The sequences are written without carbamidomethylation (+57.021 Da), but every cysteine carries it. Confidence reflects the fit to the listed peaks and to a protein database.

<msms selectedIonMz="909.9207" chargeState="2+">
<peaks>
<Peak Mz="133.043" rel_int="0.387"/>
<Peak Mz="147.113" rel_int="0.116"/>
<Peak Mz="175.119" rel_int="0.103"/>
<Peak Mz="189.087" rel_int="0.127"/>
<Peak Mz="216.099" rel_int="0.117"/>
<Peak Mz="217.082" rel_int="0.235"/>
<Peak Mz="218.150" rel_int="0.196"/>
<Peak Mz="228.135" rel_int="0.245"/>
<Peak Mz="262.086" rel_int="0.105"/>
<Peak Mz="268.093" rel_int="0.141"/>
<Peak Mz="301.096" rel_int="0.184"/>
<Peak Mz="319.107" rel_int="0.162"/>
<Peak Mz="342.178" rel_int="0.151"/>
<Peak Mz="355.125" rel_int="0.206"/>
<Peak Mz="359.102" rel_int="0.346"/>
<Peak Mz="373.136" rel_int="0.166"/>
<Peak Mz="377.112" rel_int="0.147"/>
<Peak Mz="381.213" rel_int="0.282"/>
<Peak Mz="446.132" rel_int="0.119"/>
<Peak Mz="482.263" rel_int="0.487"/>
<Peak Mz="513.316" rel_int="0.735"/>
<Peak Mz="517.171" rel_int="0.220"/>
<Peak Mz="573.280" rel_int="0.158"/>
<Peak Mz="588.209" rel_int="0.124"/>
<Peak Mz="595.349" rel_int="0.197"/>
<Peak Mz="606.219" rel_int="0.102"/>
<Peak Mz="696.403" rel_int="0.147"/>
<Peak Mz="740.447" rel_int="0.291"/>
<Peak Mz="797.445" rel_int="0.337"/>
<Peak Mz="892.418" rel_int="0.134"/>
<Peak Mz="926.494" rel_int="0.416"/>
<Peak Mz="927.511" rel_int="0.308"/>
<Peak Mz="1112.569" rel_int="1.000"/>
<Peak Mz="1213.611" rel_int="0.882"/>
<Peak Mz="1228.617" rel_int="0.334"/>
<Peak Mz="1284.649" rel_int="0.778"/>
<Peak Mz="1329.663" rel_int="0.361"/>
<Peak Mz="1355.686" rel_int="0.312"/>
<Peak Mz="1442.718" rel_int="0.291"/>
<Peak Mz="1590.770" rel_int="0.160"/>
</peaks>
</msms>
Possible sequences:
1) DTCSAATWETTLTYAK [99%]
Precursor error: +7.0 ppm; Cleavages seen: 12 of 15; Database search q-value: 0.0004; Observed mass: 1817.827 Da; Order not shown by the fragments: D1-T2, W8-E9
Annotated peaks:
147.113 → y1
218.150 → y2
381.213 → y3
482.263 → y4
595.349 → y5
797.445 → y7
1112.569 → y9
1213.611 → y10
1284.649 → y11
1355.686 → y12
1442.718 → y13
217.082 → b2
377.112 → b3
606.219 → b6
359.102 → b3-H2O
446.132 → b4-H2O
517.171 → b5-H2O
588.209 → b6-H2O
189.087 → a2
262.086 → TC internal
301.096 → CSA-H2O internal
319.107 → CSA internal
133.043 → immonium C(cam)

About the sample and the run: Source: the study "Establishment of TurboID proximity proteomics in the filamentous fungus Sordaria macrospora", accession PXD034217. Sample source (organism): Sordaria macrospora. The protein sample was treated with trypsin for digestion. Instrument = Q Exactive HF. Note that fragments of known charge are reported as if singly charged.